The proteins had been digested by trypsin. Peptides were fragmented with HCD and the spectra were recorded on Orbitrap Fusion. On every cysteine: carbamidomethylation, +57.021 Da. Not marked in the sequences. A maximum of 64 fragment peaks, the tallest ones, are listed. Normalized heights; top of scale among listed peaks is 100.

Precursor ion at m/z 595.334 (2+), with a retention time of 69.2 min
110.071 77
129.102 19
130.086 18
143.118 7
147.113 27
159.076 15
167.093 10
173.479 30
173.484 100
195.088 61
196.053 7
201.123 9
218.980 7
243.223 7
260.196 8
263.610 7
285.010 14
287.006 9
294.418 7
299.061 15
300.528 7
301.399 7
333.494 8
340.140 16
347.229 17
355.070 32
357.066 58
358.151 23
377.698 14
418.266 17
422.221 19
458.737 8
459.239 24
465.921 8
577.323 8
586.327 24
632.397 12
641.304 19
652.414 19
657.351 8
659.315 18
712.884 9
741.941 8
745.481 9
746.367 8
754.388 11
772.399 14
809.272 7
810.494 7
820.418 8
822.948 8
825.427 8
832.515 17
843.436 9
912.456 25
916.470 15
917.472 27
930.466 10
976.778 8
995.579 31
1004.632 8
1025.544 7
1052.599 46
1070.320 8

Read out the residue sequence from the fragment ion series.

Precursor neutral mass is 1188.653 Da (m/z 595.334, charge state 2+).

y ladder, read from the C-terminal end, beginning with water plus a proton (19.018):
y1 147.113: +128.095 = K
y2 260.196: +113.083 = L/I
y3 347.229: +87.033 = S
y4 418.266: +71.037 = A
y6 632.397: +214.131 = a gap, perhaps L/I + T
y7 745.481: +113.084 = L/I
y8 832.515: +87.034 = S
y9 995.579: +163.064 = Y
y10 1052.599: +57.020 = G
From the final y ion to the full peptide (MH+): 137.06 = H

b ions: N-terminus first, starting mass one proton (1.007):
b2 195.088: +194.081 = a gap, perhaps G + H
b3 358.151: +163.063 = Y
b ion 659.315: +301.164 = an open gap
b ion 772.399: +113.084 = L/I
b ion 843.436: +71.037 = A
b ion 930.466: +87.030 = S
Last b -> MH+ - H2O (whole peptide): 241.18 = a gap, perhaps K + L/I

Joining the ladders at b 659.315 and y 632.397: 101.04 = T

The spectrum matches HGYSITIASIK, whose calculated mass is 1188.650 Da. Telling L from I takes more than these masses.

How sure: high
Fragment ions: 110.07 -> immonium H; 195.09 -> b2; 1052.60 -> y10; 995.58 -> y9; 147.11 -> y1; 912.46 -> b9-H2O; 586.33 -> parent-H2O^2; 358.15 -> b3; 422.22 -> b8^2; 129.10 -> y1-H2O; 641.30 -> b6-H2O; 659.32 -> b6; 130.09 -> y1-NH3; 832.52 -> y8; 418.27 -> y4; 347.23 -> y3; 340.14 -> b3-H2O; 159.08 -> int(AS); 772.40 -> b7; 377.70 -> b7-H2O^2; 632.40 -> y6; 754.39 -> b7-H2O; 167.09 -> a2; 930.47 -> b9; 745.48 -> y7; 843.44 -> b8; 201.12 -> int(SI); 260.20 -> y2; 825.43 -> b8-H2O; 1025.54 -> b10-H2O